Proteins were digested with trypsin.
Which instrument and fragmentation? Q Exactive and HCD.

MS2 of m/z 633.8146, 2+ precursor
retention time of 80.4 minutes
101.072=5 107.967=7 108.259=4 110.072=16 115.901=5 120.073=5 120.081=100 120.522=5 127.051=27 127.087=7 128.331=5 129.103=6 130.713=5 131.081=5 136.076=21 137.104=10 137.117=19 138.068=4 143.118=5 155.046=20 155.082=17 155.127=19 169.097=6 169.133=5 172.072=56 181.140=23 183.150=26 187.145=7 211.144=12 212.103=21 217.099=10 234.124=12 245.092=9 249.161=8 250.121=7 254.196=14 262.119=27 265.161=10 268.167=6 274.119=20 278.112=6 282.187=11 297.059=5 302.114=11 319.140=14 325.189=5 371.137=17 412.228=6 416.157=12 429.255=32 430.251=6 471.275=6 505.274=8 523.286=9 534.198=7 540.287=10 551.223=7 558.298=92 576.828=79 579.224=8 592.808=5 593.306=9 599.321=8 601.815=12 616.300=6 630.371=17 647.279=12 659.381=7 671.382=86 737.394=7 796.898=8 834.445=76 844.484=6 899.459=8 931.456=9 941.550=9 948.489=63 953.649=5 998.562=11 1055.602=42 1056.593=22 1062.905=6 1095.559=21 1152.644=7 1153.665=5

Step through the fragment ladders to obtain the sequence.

Charge 2+ and m/z 633.8146 put the neutral mass of the precursor at 1265.615 Da.

Reading from the C-terminal end, the y series starts at water plus a proton (19.018):
y1 181.140: +162.122 = R(+6.02)
y2 282.187: +101.047 = T
y3 429.255: +147.068 = F
y4 558.298: +129.043 = E
y5 671.382: +113.084 = L/I
y6 834.445: +163.063 = Y
y7 948.489: +114.044 = N
y8 1095.559: +147.070 = F
From the end of the y ladder to the whole peptide (MH+): 171.06 = a gap (could be G + N, in either order)

b-ion ladder, read starting at the N-terminus, from a single proton (1.007):
b2 172.072: +171.065 = a gap (could be G + N, in either order)
b3 319.140: +147.068 = F

The steps fix {171.065}FNYLEFTR[+6.0201], where a mass stands for residues that they leave open. L stands for leucine or isoleucine, which have the same mass.

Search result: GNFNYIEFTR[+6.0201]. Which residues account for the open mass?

171.065: GN, 171.064 by calculation
Its calculated mass is 1265.614 Da, and the precursor gives 1265.615.

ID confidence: 0.99
Fragment ions: 120.08 -> imm F, 558.30 -> y4, 671.38 -> y5, 834.45 -> y6, 948.49 -> y7, 172.07 -> b2, 429.26 -> y3, 262.12 -> internal NF, 181.14 -> y1, 1095.56 -> y8, 136.08 -> imm Y, 155.05 -> b2-NH3, 319.14 -> b3, 416.16 -> b4-NH3, 234.12 -> internal NF-CO, 282.19 -> y2, 302.11 -> b3-NH3, 540.29 -> y4-H2O, 265.16 -> y2-NH3, 931.46 -> y7-NH3, 579.22 -> b5-NH3, 250.12 -> internal NY-CO, 412.23 -> y3-NH3, 278.11 -> internal NY